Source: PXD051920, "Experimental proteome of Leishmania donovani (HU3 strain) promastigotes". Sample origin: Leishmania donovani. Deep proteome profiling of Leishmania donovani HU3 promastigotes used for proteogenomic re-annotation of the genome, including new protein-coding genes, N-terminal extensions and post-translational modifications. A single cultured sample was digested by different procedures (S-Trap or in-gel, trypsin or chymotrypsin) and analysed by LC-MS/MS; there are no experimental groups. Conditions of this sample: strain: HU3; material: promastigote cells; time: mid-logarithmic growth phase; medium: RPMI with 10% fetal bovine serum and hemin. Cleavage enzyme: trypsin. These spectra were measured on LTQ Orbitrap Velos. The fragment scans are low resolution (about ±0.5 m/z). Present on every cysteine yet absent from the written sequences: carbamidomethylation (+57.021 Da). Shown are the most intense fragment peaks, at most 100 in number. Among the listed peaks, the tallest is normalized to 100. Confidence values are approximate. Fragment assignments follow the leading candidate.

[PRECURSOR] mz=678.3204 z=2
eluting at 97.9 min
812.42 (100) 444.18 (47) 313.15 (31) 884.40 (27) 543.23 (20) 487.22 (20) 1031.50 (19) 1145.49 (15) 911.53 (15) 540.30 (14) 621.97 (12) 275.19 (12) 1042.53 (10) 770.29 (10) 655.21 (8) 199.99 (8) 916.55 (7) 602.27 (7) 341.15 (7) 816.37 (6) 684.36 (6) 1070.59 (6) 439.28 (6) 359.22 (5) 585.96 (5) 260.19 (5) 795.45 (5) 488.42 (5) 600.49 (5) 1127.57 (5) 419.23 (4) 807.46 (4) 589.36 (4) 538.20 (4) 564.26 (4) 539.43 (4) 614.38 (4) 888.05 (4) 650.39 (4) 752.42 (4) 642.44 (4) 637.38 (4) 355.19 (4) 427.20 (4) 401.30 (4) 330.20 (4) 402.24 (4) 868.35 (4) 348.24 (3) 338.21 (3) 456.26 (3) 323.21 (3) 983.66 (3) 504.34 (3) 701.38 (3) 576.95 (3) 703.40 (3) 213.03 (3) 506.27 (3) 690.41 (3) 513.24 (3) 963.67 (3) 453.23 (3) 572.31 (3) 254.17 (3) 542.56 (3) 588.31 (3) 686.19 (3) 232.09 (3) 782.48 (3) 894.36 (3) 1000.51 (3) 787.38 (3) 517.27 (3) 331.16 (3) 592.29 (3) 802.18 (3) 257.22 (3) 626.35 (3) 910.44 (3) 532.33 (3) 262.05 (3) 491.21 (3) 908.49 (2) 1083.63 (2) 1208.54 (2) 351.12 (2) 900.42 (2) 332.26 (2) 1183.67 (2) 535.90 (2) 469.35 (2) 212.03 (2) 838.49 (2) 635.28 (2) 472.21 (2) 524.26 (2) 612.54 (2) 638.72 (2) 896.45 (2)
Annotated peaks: 338.21 = y2 +YR, 439.28 = y3 +T, 540.30 = y4 +T, 655.21 = y5 +D, 770.29 = y6 +D, 884.40 = y7 +N, 1031.50 = y8 +F, 1145.49 = y9 +N, 621.97 = y10(2+) +P, 472.21 = b4, 701.38 = b6 +ND, 816.37 = b7 +D, 637.38 = y5-18, 752.42 = y6-18, 1127.57 = y9-18, 684.36 = b6-17, 900.42 = b8-17, 1000.51 = b9-18, 444.18 = a4
Suggested sequence: LPNFNDDTTYR (prob. 0.99)
Monoisotopic mass: 1354.6153 Da; Matched intensity: 30%; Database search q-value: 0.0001; Neutral mass: 1354.626 Da; Order not shown by the fragments: Y10-R11